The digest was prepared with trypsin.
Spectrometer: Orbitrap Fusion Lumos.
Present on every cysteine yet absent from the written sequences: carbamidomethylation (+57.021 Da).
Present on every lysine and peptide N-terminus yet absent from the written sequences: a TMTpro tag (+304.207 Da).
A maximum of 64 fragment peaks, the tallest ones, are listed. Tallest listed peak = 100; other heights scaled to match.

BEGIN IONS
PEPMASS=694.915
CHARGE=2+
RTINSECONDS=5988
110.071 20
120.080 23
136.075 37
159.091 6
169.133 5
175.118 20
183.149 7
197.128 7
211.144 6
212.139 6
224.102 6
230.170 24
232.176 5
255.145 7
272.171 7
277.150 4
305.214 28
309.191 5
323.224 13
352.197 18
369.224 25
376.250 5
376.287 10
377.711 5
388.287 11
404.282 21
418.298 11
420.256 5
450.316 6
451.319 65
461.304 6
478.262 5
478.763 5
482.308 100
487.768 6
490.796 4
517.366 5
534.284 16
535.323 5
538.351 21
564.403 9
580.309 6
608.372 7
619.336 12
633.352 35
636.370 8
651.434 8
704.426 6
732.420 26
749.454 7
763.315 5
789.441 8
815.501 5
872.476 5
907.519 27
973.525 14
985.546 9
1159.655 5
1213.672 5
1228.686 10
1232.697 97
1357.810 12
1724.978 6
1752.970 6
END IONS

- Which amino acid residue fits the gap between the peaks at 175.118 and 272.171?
  A difference of 97.053 is observed; it matches proline (P), residue mass 97.053.

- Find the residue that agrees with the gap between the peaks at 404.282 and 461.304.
  Gap 57.022: glycine (G), residue mass 57.021.

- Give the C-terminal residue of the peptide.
  Arginine, i.e. R.

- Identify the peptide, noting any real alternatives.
  VGFALDLPPR
Match confidence: almost certain, 99%

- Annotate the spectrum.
  120.080 imm(F); 175.118 y1; 255.145 y2-NH3; 272.171 y2; 305.214 cleaved tag; 352.197 y3-NH3; 369.224 y3; 376.287 a1; 404.282 b1; 461.304 b2; 482.308 y4; 580.309 y5-NH3; 608.372 b3; 907.519 b6; 985.546 y9
Probable second peptide in the scan: NDVVGTTYLYLSK/3 at m/z 694.40, with 451.319 y1; 534.284 b2; 538.351 y2; 633.352 b3; 651.434 y3; 732.420 b4; 789.441 b5